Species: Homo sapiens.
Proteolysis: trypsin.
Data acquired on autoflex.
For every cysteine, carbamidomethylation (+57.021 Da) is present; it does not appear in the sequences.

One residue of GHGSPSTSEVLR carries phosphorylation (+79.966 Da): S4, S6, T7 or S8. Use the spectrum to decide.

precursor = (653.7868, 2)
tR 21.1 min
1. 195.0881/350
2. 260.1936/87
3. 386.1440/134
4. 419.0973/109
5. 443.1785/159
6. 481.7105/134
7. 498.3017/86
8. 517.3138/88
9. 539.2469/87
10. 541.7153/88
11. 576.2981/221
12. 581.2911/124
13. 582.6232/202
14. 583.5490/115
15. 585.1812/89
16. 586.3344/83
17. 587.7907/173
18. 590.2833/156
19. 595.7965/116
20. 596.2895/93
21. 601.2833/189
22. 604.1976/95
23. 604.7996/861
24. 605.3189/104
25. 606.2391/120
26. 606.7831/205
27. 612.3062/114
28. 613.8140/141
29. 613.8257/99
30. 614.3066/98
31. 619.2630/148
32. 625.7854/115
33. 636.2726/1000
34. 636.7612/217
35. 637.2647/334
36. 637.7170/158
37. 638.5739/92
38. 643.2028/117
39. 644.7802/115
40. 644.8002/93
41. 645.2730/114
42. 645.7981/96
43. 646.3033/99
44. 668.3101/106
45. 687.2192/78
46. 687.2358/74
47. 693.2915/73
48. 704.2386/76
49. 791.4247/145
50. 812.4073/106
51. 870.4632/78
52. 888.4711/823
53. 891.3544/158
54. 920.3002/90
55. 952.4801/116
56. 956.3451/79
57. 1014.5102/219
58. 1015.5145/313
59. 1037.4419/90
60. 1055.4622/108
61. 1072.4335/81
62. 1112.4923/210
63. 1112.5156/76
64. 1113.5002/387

The signal assigned to b4 at 419.0973, y7 at 791.4247 and y8 at 888.4711 is compatible with S4 and not with S6. Evidence: b4 at 419.0973, y7 at 791.4247 and y8 at 888.4711. Fits S4. Does not fit T7. The observation of b4 at 419.0973, y7 at 791.4247 and y8 at 888.4711 is consistent with S4 and inconsistent with S8. Site = S4; peptide = GHGS[Phospho]PSTSEVLR.

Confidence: very high
Annotated peaks:
195.0881,b2
419.0973,b4
498.3017,y4-H2O
576.2981,y11-H3PO4²⁺
585.1812,b6-H2O
601.2833,int. PSTSEV
604.7996,prec-H3PO4²⁺
644.7802,prec-H2O²⁺
645.2730,prec-NH3²⁺
693.2915,b8-H3PO4
704.2386,b7
791.4247,y7
870.4632,y8-H2O
888.4711,y8
920.3002,b9
1014.5102,y10-H3PO4
1037.4419,y9-H2O
1055.4622,y9
1112.4923,y10